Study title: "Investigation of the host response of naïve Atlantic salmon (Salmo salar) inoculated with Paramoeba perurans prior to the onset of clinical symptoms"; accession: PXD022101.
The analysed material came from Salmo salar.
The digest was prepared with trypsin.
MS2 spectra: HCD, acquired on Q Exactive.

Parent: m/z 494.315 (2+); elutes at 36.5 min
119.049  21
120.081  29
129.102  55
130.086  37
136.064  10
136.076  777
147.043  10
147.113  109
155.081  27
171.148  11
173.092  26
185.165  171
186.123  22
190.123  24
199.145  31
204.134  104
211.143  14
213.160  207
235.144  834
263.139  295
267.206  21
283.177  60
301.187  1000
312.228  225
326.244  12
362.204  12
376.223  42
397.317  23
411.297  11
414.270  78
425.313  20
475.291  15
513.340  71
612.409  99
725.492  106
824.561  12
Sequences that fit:
1) YVIVVIPGK	0.99
PTMs: none; Formula: C49H82N10O11; Theoretical neutral mass: 986.6165 Da; Explained intensity: 96%; Cleavages seen: 8 of 8; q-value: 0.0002; Species: Salmo salar
Identified fragments:
301.187 y3
235.144 a2
136.076 immonium Y
263.139 b2
312.228 int. VIV
213.160 int. VI
185.165 int. VI-CO
147.113 y1
725.492 y7
204.134 y2
612.409 y6
414.270 y4
513.340 y5
283.177 y3-H2O
129.102 y1-H2O
376.223 b3
130.086 y1-NH3
199.145 int. VV
155.081 int. PG
186.123 y2-H2O
425.313 int. IVVI
475.291 b4
211.143 int. IP
824.561 y8
411.297 int. VIVV
171.148 int. VV-CO